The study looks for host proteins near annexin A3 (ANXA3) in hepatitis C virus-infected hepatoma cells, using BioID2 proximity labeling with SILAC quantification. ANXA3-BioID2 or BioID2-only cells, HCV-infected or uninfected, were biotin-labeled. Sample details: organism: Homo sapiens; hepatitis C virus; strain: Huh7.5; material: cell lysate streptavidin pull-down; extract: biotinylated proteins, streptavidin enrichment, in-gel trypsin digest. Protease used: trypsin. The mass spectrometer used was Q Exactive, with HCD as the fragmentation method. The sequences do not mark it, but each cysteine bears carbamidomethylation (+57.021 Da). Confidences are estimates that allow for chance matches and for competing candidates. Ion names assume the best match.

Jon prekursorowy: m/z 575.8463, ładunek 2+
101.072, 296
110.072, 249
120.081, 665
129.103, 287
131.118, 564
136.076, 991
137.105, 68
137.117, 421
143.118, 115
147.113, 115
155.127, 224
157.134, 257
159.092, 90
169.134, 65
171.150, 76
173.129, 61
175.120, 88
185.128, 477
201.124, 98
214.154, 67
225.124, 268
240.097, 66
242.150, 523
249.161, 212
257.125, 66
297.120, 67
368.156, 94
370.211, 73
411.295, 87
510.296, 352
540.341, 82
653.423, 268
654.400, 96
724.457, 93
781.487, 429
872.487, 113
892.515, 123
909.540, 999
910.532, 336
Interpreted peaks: 185.128: y1 +R[Label:13C(6)15N(4)], 411.295: y3 +LL, 540.341: y4 +E, 653.423: y5 +L, 724.457: y6 +A, 781.487: y7 +G, 909.540: y8 +Q, 242.150: b2 +IQ, 370.211: b3 +Q, 892.515: y8-17, 510.296: y9-18(2+), 225.124: b2-17, 214.154: a2, 257.125: int(QGA), 101.072: imm Q
First choice: IQQGALELLR[Label:13C(6)15N(4)], 0.99
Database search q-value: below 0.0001; Stretches of unproven order: I1-Q2